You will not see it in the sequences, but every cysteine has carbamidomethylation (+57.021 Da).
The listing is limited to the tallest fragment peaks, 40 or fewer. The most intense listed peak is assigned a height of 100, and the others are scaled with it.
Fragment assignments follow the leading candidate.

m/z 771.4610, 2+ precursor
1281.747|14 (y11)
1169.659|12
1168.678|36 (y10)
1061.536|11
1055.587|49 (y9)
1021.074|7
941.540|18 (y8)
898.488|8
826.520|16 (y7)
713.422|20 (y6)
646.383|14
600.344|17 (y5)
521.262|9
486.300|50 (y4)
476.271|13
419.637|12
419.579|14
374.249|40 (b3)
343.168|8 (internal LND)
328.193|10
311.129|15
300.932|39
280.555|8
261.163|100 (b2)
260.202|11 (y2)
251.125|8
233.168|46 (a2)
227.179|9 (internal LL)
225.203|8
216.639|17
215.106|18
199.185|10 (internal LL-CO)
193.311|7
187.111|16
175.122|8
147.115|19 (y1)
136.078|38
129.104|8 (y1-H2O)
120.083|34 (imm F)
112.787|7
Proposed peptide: LFLLNDLLNPEIK
Est. probability: 99%
Calculated monoisotopic mass: 1540.8865 Da
Bonds covered: 10 of 12
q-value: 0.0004
Measured neutral mass: 1540.907 Da
Order not fixed by the main ion series: L1-F2, P10-E11

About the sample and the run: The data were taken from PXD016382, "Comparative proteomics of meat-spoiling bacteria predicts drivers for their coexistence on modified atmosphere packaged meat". The sample: material: bacterial cells; medium: meat simulation medium; time: exponential growth phase. The sample was digested using trypsin. Fragment spectra were generated by HCD and measured on Q Exactive HF-X.